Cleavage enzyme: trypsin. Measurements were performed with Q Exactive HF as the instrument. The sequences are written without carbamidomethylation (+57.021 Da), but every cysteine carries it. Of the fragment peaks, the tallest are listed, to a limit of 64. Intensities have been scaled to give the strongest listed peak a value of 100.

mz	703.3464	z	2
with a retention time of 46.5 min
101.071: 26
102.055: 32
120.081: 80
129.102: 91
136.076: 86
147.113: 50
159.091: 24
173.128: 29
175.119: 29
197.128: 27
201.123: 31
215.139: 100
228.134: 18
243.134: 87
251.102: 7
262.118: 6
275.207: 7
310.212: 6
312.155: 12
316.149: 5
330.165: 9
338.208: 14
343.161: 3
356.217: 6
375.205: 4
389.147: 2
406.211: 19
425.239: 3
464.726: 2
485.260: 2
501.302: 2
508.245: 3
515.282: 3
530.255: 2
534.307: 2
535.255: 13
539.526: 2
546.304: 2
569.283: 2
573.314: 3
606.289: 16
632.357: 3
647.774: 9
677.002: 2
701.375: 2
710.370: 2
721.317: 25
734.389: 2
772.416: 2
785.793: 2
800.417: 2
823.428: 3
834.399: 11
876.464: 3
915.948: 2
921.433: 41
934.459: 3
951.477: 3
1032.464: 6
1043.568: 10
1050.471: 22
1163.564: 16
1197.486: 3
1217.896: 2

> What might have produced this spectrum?
ELLESLDAECVK (0.99)

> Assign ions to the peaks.
| m/z | ion |
|---|---|
| 147.113 | y1 |
| 406.211 | y3 |
| 535.255 | y4 |
| 606.289 | y5 |
| 721.317 | y6 |
| 834.399 | y7 |
| 921.433 | y8 |
| 1050.471 | y9 |
| 1163.564 | y10 |
| 243.134 | b2 |
| 356.217 | b3 |
| 485.260 | b4 |
| 129.102 | y1-H2O |
| 1032.464 | y9-H2O |
| 338.208 | b3-H2O |
| 102.055 | a1 |
| 215.139 | a2 |
| 173.128 | SL-CO internal |
| 201.123 | SL internal |
| 312.155 | LES-H2O internal |
| 316.149 | SLD internal |
| 330.165 | LES internal |
| 389.147 | ECV internal |

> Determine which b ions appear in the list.
b2, b3 and b4.

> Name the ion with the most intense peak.
mz=215.139; ion=a2; description=the first 2 residues (EL), charge 1+, minus CO